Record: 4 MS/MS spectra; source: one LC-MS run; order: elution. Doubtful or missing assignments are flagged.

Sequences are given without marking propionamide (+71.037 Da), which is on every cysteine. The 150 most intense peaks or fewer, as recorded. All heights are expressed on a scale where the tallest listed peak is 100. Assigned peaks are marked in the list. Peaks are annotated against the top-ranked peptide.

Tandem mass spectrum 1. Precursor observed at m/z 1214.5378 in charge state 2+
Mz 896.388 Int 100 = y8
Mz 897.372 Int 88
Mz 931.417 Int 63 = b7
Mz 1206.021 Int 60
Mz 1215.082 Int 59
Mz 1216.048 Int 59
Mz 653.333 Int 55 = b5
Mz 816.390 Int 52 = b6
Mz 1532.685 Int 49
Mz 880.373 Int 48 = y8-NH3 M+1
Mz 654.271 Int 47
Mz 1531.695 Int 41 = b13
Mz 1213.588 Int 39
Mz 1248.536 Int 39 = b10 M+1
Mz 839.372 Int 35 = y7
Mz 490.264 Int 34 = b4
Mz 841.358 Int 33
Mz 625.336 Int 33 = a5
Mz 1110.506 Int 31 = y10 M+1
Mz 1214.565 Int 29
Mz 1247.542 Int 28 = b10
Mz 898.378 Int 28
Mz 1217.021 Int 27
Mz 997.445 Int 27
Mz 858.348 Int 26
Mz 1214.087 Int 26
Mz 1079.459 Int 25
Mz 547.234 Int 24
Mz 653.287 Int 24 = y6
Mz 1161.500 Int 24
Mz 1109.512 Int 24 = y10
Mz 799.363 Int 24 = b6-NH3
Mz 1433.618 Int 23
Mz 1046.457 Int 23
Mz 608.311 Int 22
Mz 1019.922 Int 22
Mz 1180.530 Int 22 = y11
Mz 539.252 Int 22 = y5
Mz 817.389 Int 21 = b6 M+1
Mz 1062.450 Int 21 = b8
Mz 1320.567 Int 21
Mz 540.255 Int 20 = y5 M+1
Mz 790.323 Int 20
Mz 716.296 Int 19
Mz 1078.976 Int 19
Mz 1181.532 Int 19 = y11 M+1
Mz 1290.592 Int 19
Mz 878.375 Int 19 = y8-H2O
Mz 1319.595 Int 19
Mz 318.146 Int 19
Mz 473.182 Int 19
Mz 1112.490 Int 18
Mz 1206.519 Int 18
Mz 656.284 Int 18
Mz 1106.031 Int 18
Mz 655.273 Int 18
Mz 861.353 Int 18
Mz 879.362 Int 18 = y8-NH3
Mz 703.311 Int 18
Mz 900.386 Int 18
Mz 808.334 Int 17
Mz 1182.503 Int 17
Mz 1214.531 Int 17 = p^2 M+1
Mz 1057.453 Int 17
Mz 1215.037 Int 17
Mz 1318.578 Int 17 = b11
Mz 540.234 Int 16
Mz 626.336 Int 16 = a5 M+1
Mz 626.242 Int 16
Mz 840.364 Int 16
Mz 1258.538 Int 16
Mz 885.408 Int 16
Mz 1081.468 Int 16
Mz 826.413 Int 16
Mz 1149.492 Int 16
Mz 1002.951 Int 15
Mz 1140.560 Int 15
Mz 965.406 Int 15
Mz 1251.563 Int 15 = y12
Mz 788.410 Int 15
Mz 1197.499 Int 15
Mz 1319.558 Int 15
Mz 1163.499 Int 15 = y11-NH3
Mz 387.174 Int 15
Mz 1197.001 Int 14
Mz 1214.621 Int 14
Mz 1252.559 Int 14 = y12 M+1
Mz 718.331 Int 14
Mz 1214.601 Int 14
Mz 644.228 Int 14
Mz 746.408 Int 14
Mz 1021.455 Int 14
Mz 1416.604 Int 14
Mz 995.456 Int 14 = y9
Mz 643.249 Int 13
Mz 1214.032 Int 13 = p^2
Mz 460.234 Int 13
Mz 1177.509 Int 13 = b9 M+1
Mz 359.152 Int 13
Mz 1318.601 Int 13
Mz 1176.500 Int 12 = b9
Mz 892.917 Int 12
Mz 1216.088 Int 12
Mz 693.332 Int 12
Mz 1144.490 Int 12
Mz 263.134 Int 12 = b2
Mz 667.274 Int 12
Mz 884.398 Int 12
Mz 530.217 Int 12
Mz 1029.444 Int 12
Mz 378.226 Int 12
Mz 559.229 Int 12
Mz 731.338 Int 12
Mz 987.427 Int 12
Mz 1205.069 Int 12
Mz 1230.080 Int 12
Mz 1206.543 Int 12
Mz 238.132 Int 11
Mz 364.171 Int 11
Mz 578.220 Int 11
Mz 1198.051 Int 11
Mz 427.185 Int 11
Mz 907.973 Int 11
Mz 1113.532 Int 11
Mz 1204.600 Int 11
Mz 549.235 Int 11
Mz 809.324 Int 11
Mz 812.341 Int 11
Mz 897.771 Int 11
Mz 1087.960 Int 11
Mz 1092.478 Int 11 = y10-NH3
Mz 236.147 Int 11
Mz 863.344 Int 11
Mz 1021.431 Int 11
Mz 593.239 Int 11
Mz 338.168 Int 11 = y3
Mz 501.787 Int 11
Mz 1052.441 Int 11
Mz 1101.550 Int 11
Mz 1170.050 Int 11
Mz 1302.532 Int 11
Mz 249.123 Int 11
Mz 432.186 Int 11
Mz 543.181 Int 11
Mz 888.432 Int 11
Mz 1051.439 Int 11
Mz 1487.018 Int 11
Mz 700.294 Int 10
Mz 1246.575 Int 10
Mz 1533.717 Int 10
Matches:
1. VYINYYDMNAANVGWNNSTFA as its M+1 isotope: more likely than not
2. VYINYYDMNAAN(deam)VGWNNSTFA: less likely
3. VYINYYDMN(deam)AANVGWNNSTFA: less likely

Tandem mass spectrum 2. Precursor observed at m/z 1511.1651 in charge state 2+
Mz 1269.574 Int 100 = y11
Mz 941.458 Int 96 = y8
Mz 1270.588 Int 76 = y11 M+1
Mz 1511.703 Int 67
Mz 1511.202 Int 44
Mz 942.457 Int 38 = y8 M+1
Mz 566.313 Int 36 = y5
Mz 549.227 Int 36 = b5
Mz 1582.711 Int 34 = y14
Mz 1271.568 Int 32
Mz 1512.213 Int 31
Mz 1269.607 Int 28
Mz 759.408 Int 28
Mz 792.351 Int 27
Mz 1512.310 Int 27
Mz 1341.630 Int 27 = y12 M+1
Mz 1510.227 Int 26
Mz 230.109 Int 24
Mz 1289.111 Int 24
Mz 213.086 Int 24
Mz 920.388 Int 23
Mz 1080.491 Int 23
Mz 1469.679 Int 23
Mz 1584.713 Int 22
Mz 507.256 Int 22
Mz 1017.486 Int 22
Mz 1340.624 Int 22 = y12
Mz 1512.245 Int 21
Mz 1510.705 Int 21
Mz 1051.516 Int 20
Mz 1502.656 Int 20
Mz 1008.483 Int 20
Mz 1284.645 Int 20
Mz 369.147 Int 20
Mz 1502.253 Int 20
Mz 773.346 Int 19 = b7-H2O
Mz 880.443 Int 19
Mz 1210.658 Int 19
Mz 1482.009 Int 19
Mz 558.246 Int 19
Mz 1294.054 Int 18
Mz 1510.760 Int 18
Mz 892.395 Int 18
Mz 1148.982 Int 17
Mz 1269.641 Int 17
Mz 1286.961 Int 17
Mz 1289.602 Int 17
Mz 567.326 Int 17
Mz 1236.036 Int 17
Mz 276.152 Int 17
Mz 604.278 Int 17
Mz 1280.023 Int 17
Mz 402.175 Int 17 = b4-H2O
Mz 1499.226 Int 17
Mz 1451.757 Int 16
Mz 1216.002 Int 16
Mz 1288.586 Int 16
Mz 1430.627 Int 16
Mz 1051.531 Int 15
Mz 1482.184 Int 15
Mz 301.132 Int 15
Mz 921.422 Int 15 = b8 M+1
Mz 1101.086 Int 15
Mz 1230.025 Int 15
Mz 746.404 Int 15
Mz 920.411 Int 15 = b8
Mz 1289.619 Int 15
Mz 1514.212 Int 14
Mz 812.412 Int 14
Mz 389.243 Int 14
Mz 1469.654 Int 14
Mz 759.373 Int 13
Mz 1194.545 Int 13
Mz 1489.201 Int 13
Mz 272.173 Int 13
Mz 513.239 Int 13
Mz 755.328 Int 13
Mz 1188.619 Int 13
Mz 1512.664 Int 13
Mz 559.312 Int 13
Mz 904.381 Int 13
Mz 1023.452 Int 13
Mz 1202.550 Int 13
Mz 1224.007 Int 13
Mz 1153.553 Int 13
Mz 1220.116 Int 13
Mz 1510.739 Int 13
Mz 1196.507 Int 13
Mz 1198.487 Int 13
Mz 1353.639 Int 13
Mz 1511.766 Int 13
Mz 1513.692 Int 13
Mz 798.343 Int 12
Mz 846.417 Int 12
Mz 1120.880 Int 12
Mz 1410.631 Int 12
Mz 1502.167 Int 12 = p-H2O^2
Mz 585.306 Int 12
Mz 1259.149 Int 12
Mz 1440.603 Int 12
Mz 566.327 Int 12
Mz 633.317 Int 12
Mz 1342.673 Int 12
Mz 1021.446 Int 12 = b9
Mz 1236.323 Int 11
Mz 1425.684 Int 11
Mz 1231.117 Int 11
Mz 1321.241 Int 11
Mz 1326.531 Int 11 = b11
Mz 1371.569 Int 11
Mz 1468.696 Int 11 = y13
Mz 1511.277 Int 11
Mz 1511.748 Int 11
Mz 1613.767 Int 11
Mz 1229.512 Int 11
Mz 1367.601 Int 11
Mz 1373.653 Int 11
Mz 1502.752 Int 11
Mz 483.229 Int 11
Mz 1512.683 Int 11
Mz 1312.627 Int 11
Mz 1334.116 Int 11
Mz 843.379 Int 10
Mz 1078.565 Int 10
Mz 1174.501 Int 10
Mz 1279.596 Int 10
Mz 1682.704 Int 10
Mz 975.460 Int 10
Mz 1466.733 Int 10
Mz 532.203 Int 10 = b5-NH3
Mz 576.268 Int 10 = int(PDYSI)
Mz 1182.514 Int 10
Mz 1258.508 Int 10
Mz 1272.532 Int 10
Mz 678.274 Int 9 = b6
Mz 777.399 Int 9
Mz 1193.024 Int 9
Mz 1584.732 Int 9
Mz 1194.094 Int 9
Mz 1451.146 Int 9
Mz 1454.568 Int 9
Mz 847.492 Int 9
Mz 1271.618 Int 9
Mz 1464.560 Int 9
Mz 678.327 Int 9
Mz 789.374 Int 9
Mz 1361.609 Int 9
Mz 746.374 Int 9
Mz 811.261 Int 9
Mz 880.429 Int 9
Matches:
1. GFSQEELETCMINQAPGCPDYSILSF: highly likely

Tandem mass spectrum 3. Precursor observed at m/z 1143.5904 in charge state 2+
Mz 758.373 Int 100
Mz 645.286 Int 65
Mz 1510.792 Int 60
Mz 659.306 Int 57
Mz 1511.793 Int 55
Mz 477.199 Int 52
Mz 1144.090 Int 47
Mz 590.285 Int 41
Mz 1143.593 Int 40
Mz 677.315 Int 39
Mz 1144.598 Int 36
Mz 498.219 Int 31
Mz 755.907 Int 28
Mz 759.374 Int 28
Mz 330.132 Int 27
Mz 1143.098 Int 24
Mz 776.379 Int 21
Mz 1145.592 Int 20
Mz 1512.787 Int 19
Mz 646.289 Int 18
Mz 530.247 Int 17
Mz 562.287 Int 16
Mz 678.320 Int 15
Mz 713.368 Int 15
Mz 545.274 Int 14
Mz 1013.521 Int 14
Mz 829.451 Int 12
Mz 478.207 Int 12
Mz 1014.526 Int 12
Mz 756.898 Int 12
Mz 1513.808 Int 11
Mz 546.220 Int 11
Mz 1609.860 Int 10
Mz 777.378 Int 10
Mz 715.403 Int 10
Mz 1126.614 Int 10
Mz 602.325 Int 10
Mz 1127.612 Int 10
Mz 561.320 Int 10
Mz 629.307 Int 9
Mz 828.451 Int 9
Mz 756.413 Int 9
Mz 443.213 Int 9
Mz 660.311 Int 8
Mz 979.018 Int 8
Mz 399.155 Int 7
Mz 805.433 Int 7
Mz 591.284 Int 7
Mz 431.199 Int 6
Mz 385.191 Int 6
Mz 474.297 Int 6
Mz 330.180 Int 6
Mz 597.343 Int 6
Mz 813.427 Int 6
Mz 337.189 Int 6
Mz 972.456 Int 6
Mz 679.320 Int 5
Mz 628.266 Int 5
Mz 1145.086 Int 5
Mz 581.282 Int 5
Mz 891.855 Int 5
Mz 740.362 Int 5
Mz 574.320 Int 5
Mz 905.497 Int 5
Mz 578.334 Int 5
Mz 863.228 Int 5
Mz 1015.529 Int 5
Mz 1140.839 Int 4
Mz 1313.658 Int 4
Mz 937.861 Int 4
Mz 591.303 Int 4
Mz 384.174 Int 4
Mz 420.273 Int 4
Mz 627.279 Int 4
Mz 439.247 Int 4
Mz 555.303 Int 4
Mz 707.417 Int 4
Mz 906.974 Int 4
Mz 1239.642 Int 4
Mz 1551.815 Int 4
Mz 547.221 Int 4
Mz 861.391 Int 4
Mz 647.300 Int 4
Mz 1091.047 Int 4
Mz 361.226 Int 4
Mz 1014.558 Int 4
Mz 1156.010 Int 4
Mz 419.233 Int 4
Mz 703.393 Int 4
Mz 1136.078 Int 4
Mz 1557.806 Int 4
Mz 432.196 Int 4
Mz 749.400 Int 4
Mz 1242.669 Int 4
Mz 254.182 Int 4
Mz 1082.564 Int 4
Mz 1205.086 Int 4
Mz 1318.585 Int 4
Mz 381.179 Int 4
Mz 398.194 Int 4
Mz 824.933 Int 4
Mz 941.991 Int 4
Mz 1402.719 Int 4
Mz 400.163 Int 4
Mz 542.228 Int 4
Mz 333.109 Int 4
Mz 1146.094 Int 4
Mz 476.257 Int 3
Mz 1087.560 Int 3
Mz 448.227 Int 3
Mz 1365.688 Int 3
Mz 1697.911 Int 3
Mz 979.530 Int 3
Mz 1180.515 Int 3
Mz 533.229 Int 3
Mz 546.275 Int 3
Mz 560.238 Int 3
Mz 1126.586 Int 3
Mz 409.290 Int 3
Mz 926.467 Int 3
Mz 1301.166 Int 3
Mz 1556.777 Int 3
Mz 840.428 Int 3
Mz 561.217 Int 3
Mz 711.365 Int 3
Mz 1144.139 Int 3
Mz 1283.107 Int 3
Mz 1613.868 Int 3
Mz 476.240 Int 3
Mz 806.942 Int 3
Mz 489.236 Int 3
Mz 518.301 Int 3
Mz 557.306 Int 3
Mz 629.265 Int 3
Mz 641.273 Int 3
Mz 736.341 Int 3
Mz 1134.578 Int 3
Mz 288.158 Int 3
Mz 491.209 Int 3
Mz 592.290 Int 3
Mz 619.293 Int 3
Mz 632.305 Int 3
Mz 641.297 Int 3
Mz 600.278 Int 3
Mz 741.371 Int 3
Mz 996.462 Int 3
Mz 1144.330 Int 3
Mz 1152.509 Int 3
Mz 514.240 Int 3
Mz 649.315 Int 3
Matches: unassigned

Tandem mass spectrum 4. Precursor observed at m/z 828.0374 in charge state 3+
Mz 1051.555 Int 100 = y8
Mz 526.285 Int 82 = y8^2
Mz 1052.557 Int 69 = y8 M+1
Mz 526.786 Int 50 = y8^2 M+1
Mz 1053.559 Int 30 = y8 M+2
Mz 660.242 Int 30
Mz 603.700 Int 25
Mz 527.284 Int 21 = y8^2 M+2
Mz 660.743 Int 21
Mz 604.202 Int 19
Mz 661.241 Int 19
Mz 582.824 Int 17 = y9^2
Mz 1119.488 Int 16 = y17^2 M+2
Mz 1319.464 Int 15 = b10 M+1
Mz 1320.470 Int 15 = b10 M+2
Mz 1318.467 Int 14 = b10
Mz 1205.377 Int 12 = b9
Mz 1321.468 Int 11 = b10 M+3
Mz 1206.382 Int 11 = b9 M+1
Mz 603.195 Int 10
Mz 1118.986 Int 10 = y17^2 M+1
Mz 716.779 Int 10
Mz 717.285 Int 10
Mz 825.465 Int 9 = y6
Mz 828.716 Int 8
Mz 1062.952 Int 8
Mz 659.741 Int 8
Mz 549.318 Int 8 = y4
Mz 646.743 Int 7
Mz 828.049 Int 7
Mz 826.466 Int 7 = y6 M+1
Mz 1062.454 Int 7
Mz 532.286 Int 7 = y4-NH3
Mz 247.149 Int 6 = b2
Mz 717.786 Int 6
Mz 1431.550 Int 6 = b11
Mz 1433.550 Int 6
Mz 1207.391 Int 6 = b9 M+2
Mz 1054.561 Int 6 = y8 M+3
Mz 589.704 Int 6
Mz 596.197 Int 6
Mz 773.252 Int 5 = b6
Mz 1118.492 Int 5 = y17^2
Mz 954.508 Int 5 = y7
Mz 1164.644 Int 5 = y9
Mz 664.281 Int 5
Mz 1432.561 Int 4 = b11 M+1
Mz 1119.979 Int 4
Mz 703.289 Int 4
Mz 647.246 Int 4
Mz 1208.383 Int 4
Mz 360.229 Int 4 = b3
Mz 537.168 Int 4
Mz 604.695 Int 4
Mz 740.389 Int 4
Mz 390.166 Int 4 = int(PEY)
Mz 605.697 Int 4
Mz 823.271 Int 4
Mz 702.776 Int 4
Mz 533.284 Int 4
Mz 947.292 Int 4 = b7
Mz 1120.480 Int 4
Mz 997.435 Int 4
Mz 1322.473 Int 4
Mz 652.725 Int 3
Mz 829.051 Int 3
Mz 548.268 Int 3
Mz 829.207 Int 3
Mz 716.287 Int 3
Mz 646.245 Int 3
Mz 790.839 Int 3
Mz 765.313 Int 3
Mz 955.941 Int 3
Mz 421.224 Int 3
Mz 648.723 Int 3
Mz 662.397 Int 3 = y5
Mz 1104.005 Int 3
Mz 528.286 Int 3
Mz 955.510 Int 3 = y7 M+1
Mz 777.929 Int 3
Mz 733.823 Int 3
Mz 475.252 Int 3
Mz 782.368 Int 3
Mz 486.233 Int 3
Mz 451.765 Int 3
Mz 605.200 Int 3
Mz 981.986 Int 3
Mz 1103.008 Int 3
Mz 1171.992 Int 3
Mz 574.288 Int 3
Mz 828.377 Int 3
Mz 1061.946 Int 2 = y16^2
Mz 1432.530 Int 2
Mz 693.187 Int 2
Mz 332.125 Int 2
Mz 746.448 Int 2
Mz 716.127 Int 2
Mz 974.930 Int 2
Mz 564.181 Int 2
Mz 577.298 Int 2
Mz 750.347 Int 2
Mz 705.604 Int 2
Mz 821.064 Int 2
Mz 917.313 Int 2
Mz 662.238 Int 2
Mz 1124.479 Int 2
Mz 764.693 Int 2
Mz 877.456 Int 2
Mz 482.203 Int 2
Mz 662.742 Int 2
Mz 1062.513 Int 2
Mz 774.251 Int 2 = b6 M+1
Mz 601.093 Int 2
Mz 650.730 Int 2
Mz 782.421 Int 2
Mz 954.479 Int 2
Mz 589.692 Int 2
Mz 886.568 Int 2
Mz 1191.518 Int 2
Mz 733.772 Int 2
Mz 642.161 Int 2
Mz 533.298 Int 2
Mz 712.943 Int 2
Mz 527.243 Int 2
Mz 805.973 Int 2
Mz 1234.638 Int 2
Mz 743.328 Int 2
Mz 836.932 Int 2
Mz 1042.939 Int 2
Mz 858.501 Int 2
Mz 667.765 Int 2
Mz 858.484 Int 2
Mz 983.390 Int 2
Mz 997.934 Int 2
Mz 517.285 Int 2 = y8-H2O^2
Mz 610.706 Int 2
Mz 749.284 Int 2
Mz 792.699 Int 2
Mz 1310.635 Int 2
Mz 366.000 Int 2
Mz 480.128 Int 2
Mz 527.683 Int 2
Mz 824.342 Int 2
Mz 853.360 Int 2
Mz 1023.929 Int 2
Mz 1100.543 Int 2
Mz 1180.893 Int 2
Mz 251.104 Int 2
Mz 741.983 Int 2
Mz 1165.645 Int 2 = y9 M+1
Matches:
1. VFIMDNCEELIPEYLNFIR, carrying an iron(III) ion in place of three protons (+52.911 Da) at an undetermined site: highly likely

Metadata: The material is from Homo sapiens. Conditions of this sample: material: cerebral cortex; clinical group: chronic traumatic encephalopathy; extract: sarkosyl-insoluble fraction. Digestion protease: trypsin. MS used: timsTOF Pro.